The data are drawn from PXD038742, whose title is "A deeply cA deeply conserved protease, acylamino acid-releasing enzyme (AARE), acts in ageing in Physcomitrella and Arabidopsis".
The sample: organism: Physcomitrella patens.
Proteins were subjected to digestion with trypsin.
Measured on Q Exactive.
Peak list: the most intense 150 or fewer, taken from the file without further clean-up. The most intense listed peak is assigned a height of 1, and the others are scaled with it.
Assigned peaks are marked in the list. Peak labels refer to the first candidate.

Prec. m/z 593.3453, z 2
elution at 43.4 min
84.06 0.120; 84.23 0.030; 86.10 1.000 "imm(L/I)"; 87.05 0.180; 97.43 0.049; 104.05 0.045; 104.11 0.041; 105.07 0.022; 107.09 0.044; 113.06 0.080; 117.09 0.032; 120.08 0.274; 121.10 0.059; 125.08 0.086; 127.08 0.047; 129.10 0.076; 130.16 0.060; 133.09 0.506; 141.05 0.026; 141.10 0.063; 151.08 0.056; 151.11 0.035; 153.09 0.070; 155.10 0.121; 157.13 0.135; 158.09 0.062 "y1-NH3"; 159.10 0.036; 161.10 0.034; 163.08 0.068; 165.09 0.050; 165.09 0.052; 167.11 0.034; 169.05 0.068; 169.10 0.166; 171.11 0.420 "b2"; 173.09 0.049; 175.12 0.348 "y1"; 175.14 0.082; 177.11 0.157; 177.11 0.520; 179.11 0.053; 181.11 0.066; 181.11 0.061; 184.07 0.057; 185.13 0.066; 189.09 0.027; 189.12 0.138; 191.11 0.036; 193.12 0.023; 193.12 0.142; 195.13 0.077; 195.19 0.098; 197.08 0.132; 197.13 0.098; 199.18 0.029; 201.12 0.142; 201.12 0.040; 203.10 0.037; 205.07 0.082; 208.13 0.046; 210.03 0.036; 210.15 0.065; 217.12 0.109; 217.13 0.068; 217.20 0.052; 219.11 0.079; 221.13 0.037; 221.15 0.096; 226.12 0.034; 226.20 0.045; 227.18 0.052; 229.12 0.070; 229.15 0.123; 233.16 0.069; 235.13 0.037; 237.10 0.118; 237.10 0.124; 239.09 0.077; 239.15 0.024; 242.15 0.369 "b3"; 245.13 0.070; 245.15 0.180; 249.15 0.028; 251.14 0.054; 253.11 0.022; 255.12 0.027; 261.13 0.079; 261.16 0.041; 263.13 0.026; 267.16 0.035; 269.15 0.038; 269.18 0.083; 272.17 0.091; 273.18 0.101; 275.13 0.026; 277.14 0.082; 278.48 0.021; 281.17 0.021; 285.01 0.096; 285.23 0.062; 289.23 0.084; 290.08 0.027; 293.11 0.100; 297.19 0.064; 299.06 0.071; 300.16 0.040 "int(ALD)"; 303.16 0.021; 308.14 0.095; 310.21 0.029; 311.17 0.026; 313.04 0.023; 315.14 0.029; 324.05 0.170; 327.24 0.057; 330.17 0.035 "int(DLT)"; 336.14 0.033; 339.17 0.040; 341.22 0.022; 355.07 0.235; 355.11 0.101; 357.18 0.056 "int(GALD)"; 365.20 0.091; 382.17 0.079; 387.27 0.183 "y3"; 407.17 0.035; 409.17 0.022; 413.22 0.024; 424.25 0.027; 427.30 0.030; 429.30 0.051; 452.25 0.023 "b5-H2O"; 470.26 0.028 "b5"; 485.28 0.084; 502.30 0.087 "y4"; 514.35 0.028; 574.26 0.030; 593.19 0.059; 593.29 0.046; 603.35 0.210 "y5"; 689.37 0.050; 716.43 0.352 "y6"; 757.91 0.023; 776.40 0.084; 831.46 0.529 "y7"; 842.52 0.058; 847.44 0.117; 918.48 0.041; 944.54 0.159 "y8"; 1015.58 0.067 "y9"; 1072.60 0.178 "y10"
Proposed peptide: IGALDLTDLVR, near certain, 99%
Precursor error: -0.4 ppm | Bond coverage: 9 of 10 | Protein: 4a-hydroxytetrahydrobiopterin dehydratase (LOC112284042, A0A2K1KGZ4) | Location: 182-192 | Neutral mass: 1184.676 Da | Order taken from the database: L9-V10